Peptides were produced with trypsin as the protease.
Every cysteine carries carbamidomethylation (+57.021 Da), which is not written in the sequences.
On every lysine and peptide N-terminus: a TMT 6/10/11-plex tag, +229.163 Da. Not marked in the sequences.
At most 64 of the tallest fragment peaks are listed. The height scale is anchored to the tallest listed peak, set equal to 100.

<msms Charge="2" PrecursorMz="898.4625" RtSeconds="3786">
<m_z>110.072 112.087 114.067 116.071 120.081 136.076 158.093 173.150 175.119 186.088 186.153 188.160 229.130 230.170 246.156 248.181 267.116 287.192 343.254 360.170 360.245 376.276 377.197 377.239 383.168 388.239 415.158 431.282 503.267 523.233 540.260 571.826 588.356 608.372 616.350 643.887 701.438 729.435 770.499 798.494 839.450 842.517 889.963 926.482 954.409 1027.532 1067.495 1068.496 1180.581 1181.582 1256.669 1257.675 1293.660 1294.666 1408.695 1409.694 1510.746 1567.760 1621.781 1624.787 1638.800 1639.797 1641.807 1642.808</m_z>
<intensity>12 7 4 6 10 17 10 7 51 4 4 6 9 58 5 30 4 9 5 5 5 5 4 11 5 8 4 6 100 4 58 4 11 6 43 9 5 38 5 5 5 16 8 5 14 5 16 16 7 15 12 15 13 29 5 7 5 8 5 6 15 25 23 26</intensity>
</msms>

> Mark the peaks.
112.087 imm. R-NH3 | 136.076 imm. Y | 158.093 y1-NH3 | 175.119 y1 | 186.088 int(NA) | 229.130 y2-NH3 | 230.170 tag ion | 246.156 y2 | 287.192 b1 | 360.170 y3-NH3 | 360.245 a2 | 377.197 y3 | 388.239 b2 | 503.267 b3 | 523.233 y4-NH3 | 540.260 y4 | 588.356 a4 | 616.350 b4 | 701.438 a5 | 729.435 b5 | 842.517 b6 | 954.409 y9 | 1067.495 y10 | 1068.496 y10 13C | 1180.581 y11 | 1256.669 b11 | 1257.675 b11 13C | 1293.660 y12 | 1408.695 y13 | 1409.694 y13 13C

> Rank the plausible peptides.
GTDIILGGNADYMAR
Match confidence: almost certain

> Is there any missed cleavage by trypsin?
There are none.

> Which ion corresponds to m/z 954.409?
The identity of the m/z 954.409 peak is y9: the last 9 residues (GGNADYMAR), charge 1+.

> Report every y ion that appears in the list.
y1, y2, y3, y4, y9, y10, y11, y12 and y13.

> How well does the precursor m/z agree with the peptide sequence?
theoretical_mz=898.4641; error=-1.8 ppm.